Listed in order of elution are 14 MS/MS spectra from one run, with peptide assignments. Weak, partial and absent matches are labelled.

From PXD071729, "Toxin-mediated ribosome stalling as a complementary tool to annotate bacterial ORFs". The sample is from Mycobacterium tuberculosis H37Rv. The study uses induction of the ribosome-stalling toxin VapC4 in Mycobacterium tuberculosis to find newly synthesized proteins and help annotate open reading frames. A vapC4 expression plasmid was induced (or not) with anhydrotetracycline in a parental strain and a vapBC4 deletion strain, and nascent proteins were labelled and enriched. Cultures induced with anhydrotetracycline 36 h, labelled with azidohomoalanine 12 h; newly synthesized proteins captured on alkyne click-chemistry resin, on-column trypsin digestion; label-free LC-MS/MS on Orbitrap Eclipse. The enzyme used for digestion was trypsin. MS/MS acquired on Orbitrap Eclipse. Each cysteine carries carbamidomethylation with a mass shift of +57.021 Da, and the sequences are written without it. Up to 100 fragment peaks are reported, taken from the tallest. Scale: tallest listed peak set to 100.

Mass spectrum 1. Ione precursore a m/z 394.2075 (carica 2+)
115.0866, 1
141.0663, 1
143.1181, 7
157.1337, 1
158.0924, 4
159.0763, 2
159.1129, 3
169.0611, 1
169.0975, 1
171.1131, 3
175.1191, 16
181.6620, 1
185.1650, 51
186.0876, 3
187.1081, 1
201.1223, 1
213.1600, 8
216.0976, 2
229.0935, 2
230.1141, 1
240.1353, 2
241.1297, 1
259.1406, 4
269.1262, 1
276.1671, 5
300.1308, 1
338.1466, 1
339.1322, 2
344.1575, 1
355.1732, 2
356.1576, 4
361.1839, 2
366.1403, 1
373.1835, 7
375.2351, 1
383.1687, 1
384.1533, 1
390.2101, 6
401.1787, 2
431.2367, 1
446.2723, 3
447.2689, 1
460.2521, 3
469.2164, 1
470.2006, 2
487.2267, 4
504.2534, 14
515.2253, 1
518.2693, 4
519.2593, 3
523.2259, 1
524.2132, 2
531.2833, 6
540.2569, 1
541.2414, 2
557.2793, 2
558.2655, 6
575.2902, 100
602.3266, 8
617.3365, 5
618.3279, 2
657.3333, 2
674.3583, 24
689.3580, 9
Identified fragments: 158.0924 = a2; 169.0611 = b2-NH3; 175.1191 = y1; 186.0876 = b2; 531.2833 = y4; 602.3266 = y5
Sequence: ANAENIR (0.55)
Probably co-isolated: LVANNTR, charge 2, m/z 394.22; its peaks: 213.1600 = b2; 276.1671 = y2; 390.2101 = y3; 504.2534 = y4; 575.2902 = y5; 674.3583 = y6

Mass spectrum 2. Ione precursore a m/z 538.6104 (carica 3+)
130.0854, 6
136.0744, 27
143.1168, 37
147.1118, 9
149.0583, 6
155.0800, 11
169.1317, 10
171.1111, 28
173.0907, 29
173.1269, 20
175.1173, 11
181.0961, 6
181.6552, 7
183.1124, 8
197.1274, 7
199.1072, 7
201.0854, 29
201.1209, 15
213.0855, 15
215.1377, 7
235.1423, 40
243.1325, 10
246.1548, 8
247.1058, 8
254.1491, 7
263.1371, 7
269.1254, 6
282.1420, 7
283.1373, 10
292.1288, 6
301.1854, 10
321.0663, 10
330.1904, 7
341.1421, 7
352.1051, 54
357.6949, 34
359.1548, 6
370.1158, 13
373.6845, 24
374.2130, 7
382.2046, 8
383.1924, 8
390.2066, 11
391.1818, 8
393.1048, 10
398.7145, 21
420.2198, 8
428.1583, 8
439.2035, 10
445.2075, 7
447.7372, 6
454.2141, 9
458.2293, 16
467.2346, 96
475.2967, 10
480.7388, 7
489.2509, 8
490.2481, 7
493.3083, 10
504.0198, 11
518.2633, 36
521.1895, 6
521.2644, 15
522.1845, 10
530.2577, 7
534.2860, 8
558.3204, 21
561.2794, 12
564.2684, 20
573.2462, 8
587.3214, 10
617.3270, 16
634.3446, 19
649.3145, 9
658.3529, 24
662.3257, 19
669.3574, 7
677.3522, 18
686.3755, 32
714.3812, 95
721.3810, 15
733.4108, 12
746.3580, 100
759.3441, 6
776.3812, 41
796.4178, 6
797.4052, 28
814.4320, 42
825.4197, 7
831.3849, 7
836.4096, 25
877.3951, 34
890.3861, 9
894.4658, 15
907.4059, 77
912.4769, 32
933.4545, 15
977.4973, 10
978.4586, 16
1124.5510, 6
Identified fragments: 173.0907 = a2; 175.1173 = y1; 201.0854 = b2; 341.1421 = b4-H2O; 357.6949 = y6++; 359.1548 = b4; 390.2066 = y3; 447.7372 = y8-H2O++; 518.2633 = y4; 617.3270 = y5; 714.3812 = y6; 894.4658 = y8-H2O; 912.4769 = y8; 1124.5510 = y10-H2O
Sequence: AEASIETPTPVQSQR (0.99)
Probably co-isolated: VYQQSGLGPK, charge 2, m/z 538.79; its peaks: 147.1118 = y1; 263.1371 = b2; 301.1854 = y3; 558.3204 = y6; 686.3755 = y7; 776.3812 = b7; 814.4320 = y8; 977.4973 = y9

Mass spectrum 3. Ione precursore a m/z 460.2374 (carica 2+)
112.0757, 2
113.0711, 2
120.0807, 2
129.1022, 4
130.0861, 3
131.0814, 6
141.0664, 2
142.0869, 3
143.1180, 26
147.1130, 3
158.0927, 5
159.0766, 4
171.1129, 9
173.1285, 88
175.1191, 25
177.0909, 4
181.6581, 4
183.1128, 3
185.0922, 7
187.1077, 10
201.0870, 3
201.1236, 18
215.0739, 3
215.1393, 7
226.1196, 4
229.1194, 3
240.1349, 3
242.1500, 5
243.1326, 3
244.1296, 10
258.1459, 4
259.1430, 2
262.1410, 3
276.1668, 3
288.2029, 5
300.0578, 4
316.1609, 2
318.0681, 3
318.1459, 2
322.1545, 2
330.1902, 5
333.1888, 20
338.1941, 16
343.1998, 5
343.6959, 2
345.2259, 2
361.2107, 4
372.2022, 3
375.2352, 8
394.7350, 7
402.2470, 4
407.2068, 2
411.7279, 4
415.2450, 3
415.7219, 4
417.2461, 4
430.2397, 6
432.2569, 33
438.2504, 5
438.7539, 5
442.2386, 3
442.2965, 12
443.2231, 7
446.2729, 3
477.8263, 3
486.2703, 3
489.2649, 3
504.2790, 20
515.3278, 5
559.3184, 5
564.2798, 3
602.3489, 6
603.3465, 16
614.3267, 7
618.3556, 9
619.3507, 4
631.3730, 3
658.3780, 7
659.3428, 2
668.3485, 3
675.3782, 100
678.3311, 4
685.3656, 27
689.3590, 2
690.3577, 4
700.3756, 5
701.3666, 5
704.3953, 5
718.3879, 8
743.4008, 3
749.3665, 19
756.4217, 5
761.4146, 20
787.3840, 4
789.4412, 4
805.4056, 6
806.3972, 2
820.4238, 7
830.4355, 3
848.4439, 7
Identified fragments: 143.1180 = a2; 158.0927 = y1-NH3; 171.1129 = b2; 175.1191 = y1; 242.1500 = b3; 322.1545 = y2; 564.2798 = y4; 614.3267 = y5-CH4SO; 678.3311 = y5; 685.3656 = y6-CH4SO; 749.3665 = y6
Sequence: AVANELM[Oxidation]R (0.90)
Probably co-isolated: ASGTVESLR, charge 2, m/z 460.25; its peaks: 159.0766 = b2; 288.2029 = y2; 375.2352 = y3; 504.2790 = y4; 603.3465 = y5; 704.3953 = y6; 761.4146 = y7; 848.4439 = y8

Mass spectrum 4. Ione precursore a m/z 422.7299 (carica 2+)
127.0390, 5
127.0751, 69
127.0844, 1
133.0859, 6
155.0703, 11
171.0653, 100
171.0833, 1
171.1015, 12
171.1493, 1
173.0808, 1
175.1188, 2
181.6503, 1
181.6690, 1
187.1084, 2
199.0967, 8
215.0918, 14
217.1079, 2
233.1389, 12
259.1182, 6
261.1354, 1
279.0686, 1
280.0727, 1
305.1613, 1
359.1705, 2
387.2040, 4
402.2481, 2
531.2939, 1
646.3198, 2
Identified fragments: 171.1493 = a2; 175.1188 = y1; 402.2481 = y3; 531.2939 = y4; 646.3198 = y5
Sequence: VVDELNR (0.90)

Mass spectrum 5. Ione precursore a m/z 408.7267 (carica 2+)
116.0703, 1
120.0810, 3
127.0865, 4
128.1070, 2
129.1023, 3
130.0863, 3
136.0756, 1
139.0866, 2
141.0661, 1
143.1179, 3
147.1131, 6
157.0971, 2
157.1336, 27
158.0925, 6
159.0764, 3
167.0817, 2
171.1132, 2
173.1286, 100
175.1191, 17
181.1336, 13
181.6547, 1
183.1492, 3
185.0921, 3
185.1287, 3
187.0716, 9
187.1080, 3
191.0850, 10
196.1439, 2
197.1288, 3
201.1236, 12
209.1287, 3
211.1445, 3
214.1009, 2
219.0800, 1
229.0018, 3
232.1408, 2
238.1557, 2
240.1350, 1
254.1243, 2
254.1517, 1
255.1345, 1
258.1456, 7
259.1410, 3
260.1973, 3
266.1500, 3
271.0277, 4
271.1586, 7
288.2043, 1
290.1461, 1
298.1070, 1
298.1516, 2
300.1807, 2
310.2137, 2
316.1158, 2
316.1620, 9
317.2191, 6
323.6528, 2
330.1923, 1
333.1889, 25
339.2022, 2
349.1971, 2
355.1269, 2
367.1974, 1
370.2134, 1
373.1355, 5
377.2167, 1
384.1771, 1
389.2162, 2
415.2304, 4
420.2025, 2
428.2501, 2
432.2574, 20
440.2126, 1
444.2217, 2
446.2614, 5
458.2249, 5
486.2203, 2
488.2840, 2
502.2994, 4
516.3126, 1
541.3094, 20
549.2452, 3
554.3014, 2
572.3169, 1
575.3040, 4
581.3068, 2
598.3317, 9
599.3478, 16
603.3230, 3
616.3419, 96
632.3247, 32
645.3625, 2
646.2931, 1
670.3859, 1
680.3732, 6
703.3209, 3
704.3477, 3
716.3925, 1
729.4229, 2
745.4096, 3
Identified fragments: 129.1023 = y1-H2O; 130.0863 = y1-NH3; 147.1131 = y1; 157.1336 = a2; 185.1287 = b2; 260.1973 = y2; 317.2191 = y3; 428.2501 = y4-H2O; 446.2614 = y4; 575.3040 = y5; 632.3247 = y6; 745.4096 = y7
Sequence: ALGEEGIK (0.90)

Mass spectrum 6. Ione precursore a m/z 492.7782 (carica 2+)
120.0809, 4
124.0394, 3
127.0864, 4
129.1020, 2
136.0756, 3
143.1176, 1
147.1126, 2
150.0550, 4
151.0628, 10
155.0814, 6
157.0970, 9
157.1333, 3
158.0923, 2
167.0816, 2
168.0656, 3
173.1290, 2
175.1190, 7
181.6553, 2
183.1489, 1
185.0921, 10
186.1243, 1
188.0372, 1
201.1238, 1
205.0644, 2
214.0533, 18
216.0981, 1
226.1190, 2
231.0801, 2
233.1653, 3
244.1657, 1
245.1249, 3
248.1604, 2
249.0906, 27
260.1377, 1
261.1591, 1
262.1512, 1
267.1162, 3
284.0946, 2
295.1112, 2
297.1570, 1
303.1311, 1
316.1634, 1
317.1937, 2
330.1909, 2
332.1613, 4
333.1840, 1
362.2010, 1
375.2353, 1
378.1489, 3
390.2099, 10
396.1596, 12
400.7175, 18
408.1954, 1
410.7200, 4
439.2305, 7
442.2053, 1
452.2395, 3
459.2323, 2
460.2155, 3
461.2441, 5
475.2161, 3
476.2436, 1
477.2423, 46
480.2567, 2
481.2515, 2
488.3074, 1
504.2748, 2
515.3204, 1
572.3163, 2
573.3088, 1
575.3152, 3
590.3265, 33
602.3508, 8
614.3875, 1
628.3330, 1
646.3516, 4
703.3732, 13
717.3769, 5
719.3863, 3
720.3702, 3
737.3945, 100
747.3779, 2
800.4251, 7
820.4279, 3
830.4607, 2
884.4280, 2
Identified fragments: 157.1333 = a2; 158.0923 = y1-NH3; 175.1190 = y1; 375.2353 = y3; 400.7175 = y8++; 504.2748 = y4; 575.3152 = y5; 646.3516 = y6; 703.3732 = y7; 800.4251 = y8
Sequence: AIPGAAETVR (0.90)
Probably co-isolated: TM[Oxidation]FISGASR, charge 2, m/z 493.24; its peaks: 249.0906 = b2; 262.1512 = y2; 390.2099 = y4; 396.1596 = b3; 477.2423 = y5; 590.3265 = y6; 737.3945 = y7; 884.4280 = y8

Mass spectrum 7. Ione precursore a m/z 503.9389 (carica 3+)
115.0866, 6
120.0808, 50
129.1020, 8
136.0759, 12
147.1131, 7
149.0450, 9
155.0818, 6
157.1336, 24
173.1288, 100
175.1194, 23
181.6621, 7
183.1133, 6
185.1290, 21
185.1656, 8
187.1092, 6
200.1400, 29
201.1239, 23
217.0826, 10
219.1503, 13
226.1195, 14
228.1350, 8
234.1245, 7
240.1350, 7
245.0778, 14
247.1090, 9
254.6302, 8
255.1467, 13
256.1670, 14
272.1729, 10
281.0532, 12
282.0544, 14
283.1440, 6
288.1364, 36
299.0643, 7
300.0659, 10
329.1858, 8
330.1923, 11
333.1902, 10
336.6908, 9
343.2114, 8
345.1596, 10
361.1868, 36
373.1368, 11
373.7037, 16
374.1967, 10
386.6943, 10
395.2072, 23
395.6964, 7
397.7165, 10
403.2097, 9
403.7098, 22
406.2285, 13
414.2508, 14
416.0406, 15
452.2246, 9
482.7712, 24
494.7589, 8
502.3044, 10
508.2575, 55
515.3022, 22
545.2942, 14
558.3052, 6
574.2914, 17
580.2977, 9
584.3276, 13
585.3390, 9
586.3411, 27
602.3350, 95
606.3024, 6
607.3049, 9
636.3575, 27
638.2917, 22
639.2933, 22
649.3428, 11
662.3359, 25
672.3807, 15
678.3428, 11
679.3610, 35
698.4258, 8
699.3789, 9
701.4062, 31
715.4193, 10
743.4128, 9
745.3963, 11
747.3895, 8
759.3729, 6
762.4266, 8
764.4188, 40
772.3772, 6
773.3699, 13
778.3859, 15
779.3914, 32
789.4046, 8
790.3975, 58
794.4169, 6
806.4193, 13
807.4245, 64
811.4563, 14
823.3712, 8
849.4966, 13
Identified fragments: 157.1336 = a2; 175.1194 = y1; 185.1290 = b2; 255.1467 = y2-NH3; 256.1670 = b3; 272.1729 = y2; 343.2114 = y3; 397.7165 = y8-NH3++; 406.2285 = y8++; 414.2508 = y4; 515.3022 = y5; 586.3411 = y6; 699.3789 = b8; 794.4169 = y8-NH3; 811.4563 = y8
Sequence: LAALGGTDPQATAAPR (0.90)

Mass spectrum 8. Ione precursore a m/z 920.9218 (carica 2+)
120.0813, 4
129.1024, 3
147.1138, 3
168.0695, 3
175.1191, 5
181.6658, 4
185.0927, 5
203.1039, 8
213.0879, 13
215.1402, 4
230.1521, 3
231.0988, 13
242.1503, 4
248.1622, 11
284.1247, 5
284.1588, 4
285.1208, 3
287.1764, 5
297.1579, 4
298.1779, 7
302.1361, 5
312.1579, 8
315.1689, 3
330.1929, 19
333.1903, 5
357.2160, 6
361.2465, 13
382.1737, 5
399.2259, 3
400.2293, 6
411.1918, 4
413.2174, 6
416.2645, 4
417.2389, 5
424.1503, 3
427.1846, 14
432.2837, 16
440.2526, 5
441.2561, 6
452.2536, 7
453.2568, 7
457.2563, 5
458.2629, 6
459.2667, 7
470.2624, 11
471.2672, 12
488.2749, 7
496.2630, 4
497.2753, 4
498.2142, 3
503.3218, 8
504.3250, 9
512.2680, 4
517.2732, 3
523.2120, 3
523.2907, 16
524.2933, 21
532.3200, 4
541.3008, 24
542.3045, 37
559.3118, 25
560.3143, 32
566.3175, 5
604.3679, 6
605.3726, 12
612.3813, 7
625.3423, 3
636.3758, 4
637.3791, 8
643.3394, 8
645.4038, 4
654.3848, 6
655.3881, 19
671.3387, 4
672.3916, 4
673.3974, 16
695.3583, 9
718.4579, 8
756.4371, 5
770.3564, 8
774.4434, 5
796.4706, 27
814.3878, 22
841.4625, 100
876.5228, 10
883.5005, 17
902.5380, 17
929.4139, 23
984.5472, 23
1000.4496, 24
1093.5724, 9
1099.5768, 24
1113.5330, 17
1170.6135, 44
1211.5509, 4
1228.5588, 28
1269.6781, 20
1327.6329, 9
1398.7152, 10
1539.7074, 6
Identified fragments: 120.0813 = F immonium; 175.1191 = y1; 203.1039 = a2; 213.0879 = b2-H2O; 231.0988 = b2; 284.1247 = b3-H2O; 302.1361 = b3; 333.1903 = y3; 770.3564 = y14++; 814.3878 = y7; 929.4139 = y8; 1000.4496 = y9; 1113.5330 = y10; 1211.5509 = y11-NH3; 1228.5588 = y11; 1327.6329 = y12; 1539.7074 = y14
Sequence: TEAPDVDLADGNFYASR (0.99)
Probably co-isolated: GGSLQEVADTSPSPVGAIR, charge 2, m/z 920.98; its peaks: 315.1689 = b4; 416.2645 = y4; 612.3813 = y6; 671.3387 = b7; 796.4706 = y8; 883.5005 = y9; 984.5472 = y10; 1099.5768 = y11; 1170.6135 = y12; 1269.6781 = y13

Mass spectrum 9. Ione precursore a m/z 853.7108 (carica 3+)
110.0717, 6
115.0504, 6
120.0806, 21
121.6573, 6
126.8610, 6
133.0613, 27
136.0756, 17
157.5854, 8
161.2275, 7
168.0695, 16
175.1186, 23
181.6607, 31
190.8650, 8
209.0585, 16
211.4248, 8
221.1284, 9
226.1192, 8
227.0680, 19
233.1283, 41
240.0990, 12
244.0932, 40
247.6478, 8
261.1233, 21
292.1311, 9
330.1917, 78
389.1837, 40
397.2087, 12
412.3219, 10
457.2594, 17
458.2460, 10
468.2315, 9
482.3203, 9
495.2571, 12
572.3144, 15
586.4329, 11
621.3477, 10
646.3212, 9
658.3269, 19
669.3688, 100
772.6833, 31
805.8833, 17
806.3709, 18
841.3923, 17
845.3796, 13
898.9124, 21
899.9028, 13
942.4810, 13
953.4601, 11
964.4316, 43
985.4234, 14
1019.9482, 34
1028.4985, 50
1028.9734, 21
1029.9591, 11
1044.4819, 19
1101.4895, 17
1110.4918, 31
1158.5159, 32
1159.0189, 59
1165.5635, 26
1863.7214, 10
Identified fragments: 110.0717 = H immonium; 136.0756 = Y immonium; 175.1186 = y1; 227.0680 = b2-NH3; 244.0932 = b2; 389.1837 = int QPY; 457.2594 = y4-H2O; 495.2571 = int PPQAT; 572.3144 = y5; 669.3688 = y6; 772.6833 = y21+++; 805.8833 = y15++; 841.3923 = y16++; 898.9124 = y17++; 964.4316 = y18++; 1019.9482 = y19-NH3++; 1028.4985 = y10; 1101.4895 = y20-NH3++; 1158.5159 = y21++; 1159.0189 = y21++ isotope; 1165.5635 = y11
Sequence: DQPYQMDATSEQHSSGQPPQATR (0.90)

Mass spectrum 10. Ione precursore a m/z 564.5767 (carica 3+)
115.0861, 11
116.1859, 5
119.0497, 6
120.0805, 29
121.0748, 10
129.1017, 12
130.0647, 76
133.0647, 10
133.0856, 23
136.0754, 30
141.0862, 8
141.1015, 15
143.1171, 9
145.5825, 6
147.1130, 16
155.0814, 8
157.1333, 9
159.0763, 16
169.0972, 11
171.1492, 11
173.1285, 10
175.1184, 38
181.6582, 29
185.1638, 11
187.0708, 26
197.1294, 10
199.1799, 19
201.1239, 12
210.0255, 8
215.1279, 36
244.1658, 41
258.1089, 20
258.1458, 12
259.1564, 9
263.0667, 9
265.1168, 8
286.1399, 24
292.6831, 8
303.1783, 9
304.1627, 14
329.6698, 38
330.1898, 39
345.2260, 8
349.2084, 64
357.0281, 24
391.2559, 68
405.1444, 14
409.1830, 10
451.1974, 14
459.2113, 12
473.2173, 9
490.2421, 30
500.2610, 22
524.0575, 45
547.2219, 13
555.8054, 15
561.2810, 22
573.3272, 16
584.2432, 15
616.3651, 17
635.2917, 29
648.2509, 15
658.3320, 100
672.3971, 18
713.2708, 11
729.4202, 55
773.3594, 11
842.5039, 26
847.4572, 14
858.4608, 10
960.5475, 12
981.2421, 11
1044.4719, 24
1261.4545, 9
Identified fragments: 115.0861 = a2; 175.1184 = y1; 258.1089 = b3; 304.1627 = y2; 329.6698 = y5++; 405.1444 = b4; 473.2173 = y3-NH3; 490.2421 = y3; 561.2810 = y4; 584.2432 = b6-CH4SO; 635.2917 = y11-H2O++; 648.2509 = b6; 658.3320 = y5; 773.3594 = y6; 1044.4719 = y9
Sequence: AADM[Oxidation]WGPSSDPAWER (0.99)

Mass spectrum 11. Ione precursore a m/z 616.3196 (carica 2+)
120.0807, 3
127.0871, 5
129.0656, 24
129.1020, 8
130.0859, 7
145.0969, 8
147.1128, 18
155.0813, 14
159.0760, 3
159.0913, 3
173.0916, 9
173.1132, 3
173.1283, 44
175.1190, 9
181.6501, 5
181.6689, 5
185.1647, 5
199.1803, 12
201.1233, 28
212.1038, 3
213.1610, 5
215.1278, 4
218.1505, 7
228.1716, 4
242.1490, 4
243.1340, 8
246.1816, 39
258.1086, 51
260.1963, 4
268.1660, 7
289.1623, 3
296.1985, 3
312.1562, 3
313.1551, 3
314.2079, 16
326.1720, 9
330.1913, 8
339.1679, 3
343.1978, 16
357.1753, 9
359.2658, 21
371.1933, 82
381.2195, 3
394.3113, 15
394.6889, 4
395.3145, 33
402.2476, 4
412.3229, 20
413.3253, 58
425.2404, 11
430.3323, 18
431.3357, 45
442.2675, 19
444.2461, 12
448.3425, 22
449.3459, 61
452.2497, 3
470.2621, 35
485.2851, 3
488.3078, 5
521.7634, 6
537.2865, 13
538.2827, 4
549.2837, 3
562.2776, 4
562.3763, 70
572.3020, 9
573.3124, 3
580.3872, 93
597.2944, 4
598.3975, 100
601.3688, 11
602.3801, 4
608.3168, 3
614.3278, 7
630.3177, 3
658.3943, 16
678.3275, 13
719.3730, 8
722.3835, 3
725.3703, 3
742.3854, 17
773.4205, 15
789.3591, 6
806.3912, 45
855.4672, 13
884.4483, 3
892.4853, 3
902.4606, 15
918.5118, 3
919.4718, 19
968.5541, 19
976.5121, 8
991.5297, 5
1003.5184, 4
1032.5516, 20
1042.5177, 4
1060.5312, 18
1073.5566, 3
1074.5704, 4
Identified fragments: 120.0807 = F immonium; 129.1020 = y1-H2O; 130.0859 = y1-NH3; 147.1128 = y1; 159.0760 = b2; 201.1233 = y2-NH3; 218.1505 = y2; 313.1551 = b4; 444.2461 = y4; 537.2865 = y11++; 572.3020 = y6; 719.3730 = y7; 806.3912 = y8; 902.4606 = y9-NH3; 919.4718 = y9; 976.5121 = y10; 1073.5566 = y11
Sequence: GTPGLSFGAPEAK (0.90)
Probably co-isolated: TVLIQEM[Oxidation]INR, charge 2, m/z 616.84; its peaks: 175.1190 = y1; 289.1623 = y2; 314.2079 = b3; 402.2476 = y3; 549.2837 = y4; 678.3275 = y5; 1032.5516 = y8

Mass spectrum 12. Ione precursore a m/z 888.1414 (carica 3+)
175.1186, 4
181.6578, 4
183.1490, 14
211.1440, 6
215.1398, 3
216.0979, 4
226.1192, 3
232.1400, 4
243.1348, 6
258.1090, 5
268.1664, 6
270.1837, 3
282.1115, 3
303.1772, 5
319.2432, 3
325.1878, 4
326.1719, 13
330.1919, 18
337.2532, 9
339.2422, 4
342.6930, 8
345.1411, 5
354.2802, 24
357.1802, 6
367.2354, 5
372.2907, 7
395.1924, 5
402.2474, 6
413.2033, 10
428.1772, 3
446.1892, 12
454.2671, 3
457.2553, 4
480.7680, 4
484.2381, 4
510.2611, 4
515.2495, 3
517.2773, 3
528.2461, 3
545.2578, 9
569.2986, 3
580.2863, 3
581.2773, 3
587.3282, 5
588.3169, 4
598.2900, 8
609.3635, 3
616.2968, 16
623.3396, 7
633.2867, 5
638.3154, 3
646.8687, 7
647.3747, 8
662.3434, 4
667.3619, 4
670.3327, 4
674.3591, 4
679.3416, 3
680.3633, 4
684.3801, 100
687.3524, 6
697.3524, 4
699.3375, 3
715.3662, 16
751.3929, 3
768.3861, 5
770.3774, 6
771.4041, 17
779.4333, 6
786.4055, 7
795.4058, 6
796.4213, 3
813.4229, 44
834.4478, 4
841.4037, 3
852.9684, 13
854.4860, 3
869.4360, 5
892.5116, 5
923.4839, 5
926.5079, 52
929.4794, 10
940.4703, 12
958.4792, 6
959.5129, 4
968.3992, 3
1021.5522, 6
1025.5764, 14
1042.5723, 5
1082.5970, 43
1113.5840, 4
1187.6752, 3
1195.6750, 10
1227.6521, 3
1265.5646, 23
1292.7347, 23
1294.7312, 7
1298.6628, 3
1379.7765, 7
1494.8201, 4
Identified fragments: 175.1186 = y1; 183.1490 = int PI-CO; 211.1440 = int PI; 215.1398 = int IE-CO; 216.0979 = int SQ; 232.1400 = y2; 243.1348 = int IE; 258.1090 = int QE; 268.1664 = int PIG; 270.1837 = int VAV; 303.1772 = y3; 326.1719 = int PID; 342.6930 = y7++; 345.1411 = int SQE; 357.1802 = int QEV; 367.2354 = int PIGV; 402.2474 = y4; 413.2033 = int PIDS; 428.1772 = b4-H2O; 446.1892 = b4; 545.2578 = b5; 587.3282 = y6; 598.2900 = b6-H2O; 609.3635 = int PIGVIE; 616.2968 = b6; 623.3396 = int PIDSPI; 646.8687 = y13++; 647.3747 = y13++ isotope; 667.3619 = y7-NH3; 684.3801 = y7; 697.3524 = b7-H2O; 715.3662 = b7; 768.3861 = b8-H2O; 786.4055 = b8; 795.4058 = y8-H2O; 813.4229 = y8; 852.9684 = y17++; 869.4360 = b9-H2O; 926.5079 = y9; 940.4703 = b10-H2O; 958.4792 = b10; 1025.5764 = y10; 1082.5970 = y11; 1195.6750 = y12; 1292.7347 = y13; 1379.7765 = y14
Sequence: TSQEVAVATAPIDSPIGVIEPGQVAGR (0.99)

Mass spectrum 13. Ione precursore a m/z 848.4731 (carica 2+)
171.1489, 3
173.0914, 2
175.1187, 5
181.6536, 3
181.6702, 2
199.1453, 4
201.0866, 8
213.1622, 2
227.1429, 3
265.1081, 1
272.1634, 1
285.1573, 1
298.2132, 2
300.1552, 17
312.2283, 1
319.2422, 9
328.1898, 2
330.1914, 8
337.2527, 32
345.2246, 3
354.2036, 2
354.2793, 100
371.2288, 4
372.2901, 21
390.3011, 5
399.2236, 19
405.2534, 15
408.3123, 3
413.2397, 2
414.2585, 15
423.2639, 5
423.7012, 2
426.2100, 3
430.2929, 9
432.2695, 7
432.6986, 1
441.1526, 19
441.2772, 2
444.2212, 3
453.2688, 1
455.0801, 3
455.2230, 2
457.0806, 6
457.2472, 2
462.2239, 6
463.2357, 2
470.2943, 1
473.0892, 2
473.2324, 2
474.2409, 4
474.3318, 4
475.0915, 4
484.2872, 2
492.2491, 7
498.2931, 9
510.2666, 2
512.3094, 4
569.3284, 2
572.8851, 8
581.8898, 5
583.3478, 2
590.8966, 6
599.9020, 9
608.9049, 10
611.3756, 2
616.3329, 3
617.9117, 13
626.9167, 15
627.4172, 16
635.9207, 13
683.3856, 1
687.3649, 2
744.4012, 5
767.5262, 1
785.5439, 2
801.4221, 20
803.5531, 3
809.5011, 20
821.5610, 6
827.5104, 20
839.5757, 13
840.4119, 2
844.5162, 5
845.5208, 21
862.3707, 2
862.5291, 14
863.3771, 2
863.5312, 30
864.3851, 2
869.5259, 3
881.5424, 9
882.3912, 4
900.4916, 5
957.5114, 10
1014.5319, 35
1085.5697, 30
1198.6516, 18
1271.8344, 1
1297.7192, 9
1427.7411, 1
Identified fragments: 173.0914 = a2; 175.1187 = y1; 201.0866 = b2; 272.1634 = a3; 285.1573 = int AGGV; 298.2132 = int VVV; 300.1552 = b3; 312.2283 = int VVI; 345.2246 = y3; 371.2288 = a4; 399.2236 = b4; 470.2943 = a5; 498.2931 = b5; 611.3756 = b6; 744.4012 = y8; 801.4221 = y9; 900.4916 = y10; 957.5114 = y11; 1014.5319 = y12; 1085.5697 = y13; 1198.6516 = y14; 1297.7192 = y15
Sequence: AEVVVIAGGVGGAAAEAVR (0.99)

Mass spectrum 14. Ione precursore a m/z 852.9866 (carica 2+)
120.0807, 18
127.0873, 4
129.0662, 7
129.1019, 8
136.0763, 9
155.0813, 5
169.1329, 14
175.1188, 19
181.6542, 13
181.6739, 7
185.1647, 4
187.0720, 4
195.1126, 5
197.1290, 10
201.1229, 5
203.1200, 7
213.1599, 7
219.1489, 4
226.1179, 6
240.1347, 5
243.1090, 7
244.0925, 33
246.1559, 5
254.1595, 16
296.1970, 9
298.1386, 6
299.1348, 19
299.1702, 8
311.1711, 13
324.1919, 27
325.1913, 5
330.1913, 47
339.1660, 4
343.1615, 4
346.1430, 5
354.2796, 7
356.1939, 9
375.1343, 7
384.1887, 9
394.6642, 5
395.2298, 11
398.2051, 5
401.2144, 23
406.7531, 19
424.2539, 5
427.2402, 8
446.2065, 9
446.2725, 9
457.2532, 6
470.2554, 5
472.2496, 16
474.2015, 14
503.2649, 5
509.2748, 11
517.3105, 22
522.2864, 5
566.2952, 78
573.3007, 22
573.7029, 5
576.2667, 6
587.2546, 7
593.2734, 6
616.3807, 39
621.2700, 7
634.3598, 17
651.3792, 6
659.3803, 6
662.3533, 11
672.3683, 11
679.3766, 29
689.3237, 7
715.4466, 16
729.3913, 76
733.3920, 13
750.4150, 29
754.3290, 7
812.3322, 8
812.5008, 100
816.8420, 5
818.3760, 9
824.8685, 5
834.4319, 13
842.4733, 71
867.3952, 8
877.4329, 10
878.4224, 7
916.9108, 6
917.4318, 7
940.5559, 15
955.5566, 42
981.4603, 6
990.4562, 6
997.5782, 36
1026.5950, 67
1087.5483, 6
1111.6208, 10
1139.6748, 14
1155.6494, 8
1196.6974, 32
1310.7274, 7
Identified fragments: 175.1188 = y1; 185.1647 = int VI-CO; 201.1229 = int VT; 213.1599 = int VI; 243.1090 = int ANG; 296.1970 = a3; 298.1386 = int APE; 299.1702 = int IAN; 324.1919 = b3; 356.1939 = int IANG; 384.1887 = y3-NH3; 395.2298 = b4; 401.2144 = y3; 472.2496 = y4; 509.2748 = b5; 566.2952 = b6; 573.3007 = y5; 651.3792 = a7; 662.3533 = b7-NH3; 672.3683 = y6; 679.3766 = b7; 729.3913 = y7; 733.3920 = b8-NH3; 750.4150 = b8; 842.4733 = y8; 955.5566 = y9; 1026.5950 = y10; 1139.6748 = y11; 1196.6974 = y12
Sequence: [Gln->pyro-Glu]-QVIANGLAIIGVTAPER (0.99)